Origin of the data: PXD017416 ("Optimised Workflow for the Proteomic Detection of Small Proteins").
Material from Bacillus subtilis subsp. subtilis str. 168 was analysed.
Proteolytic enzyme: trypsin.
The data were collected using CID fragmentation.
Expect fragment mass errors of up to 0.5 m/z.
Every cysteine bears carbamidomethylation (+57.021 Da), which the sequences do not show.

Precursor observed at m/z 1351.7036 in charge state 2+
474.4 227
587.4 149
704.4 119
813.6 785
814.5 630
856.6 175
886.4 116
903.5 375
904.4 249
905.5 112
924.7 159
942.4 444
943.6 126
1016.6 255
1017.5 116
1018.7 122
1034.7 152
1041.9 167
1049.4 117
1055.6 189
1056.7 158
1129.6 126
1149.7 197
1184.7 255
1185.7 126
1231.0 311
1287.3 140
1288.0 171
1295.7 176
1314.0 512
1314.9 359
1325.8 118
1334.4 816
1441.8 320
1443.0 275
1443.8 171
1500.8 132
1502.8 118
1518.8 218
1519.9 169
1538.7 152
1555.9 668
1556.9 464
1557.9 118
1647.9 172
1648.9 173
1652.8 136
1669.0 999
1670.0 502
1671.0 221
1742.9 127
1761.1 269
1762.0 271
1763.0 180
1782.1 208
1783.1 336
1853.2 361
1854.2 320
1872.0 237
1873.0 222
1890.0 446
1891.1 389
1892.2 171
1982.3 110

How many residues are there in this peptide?
23 residues long.

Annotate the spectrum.
y4 (474.4), y5 (587.4), y7 (813.6), y8 (942.4), y9 (1055.6), y10 (1184.7), y11 (1314.0), y12 (1441.8), y13 (1555.9), y14 (1669.0), y15 (1782.1), y16 (1853.2), y18(2+) (1041.9), y21(2+) (1231.0), y22(2+) (1287.3), b9 (1034.7), b13 (1518.8), b14 (1647.9), b15 (1761.1), b16 (1890.0), y8-18 (924.7), y11-18 (1295.7), b6-18 (704.4), b8-18 (903.5), b9-18 (1016.6), b10-18 (1129.6), b13-18 (1500.8), b15-18 (1742.9), b16-18 (1872.0), y8 M+1 (943.6), y9 M+1 (1056.7), y10 M+1 (1185.7), y11 M+1 (1314.9), b13 M+1 (1519.9), y13 M+1 (1556.9), b14 M+1 (1648.9), y14 M+1 (1670.0), b15 M+1 (1762.0), y16 M+1 (1854.2), b16 M+1 (1891.1)

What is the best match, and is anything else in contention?
ELYSQTQAILNKEEIEPEIMPVK
Probability: 0.99